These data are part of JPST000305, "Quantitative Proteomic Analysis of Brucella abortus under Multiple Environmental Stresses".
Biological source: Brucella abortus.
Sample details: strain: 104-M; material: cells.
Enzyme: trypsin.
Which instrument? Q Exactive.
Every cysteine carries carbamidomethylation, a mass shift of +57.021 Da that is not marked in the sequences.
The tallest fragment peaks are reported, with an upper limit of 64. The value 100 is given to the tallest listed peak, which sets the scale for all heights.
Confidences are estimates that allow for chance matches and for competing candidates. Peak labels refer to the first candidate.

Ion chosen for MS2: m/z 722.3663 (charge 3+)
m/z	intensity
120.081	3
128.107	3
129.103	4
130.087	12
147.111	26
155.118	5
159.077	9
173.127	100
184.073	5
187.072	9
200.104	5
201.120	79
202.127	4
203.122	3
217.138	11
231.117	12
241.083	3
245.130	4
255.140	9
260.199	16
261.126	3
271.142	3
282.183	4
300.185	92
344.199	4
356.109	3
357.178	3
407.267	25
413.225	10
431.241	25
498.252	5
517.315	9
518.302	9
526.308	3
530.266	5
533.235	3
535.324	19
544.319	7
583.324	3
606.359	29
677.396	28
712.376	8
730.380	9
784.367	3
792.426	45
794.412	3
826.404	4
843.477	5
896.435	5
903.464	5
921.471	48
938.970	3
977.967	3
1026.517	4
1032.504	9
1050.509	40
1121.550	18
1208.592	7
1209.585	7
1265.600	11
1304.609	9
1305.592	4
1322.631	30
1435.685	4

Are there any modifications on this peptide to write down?
No.

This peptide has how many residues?
Length: 21 residues.

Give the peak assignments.
immonium F (120.081), y_1-H2O (129.103), y_1-NH3 (130.087), y_1 (147.111), SA internal (159.077), a_2 (173.127), GE internal (187.072), AQ internal (200.104), b_2 (201.120), VM-CO internal (203.122), MI-CO internal (217.138), VM internal (231.117), MI internal (245.130), y_2 (260.199), AAQ internal (271.142), b_3-H2O (282.183), IVM internal (344.199), GEIG internal (357.178), y_3 (407.267), b_4-H2O (413.225), y_4-H2O (517.315), y_4-NH3 (518.302), b_5-H2O (526.308), y_4 (535.324), b_5 (544.319), b_6-H2O (583.324), y_5 (606.359), y_6 (677.396), b_7-H2O (712.376), b_7 (730.380), y_7 (792.426), b_8 (843.477), y_8-H2O (903.464), y_8 (921.471), b_11-H2O (1026.517), y_9-H2O (1032.504), y_9 (1050.509), y_10 (1121.550), y_11 (1208.592), y_11+i (1209.585), y_12 (1265.600), y_13-H2O (1304.609), y_13-NH3 (1305.592), y_13 (1322.631), y_14 (1435.685)

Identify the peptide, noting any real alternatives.
SIVMIGEIGGSAEEDAAQFLK
ID confidence: 0.99
Could also be: none

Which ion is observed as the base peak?
The ion observed at m/z 173.127 is a_2. It represents the first 2 residues (SI), charge 1+, minus CO.

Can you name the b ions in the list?
b2, b5, b7 and b8.

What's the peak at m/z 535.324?
m/z 535.324 is identified as y_4, representing the last 4 residues (QFLK), charge 1+.